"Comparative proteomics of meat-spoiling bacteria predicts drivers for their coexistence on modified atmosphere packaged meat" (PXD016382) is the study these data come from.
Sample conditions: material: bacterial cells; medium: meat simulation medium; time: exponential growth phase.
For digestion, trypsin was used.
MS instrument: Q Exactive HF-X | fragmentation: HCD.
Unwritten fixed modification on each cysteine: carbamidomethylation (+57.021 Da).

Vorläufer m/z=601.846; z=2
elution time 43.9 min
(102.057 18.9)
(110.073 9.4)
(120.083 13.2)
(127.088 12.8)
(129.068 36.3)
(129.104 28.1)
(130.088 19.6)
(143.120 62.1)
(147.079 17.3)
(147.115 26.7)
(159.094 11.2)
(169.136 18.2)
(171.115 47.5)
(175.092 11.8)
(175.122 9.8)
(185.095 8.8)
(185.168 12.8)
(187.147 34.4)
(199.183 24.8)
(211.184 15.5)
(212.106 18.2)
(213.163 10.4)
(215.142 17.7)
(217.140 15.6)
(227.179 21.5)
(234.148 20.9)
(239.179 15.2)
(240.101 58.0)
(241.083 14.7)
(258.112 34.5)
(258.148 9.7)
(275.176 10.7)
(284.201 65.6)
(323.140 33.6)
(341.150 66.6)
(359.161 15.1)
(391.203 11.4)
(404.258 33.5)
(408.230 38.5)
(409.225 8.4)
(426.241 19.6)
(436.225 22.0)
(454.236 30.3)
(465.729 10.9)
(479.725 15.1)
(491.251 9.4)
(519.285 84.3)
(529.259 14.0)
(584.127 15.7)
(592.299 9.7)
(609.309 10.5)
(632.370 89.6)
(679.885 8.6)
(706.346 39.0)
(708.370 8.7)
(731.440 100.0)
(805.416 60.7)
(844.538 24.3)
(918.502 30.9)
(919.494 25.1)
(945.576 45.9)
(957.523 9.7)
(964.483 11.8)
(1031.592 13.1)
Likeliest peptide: EQTIVLN(deam)GLSK
Assignment confidence: 99%
Not ruled out: none
Mods: deamidation on N7
Chemical formula: C52H91N13O19
Cleavages seen: 8 of 10
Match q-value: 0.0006
Stretches of unproven order: E1-Q2, G8-L9
Identified fragments: 102.057 [a1] | 129.104 [y1-H2O] | 130.088 [y1-NH3] | 147.115 [y1] | 234.148 [y2] | 240.101 [b2-H2O] | 241.083 [b2-NH3] | 258.112 [b2] | 258.148 [GLS internal] | 341.150 [b3-H2O] | 359.161 [b3] | 404.258 [y4] | 454.236 [b4-H2O] | 519.285 [y5] | 632.370 [y6] | 731.440 [y7] | 945.576 [y9]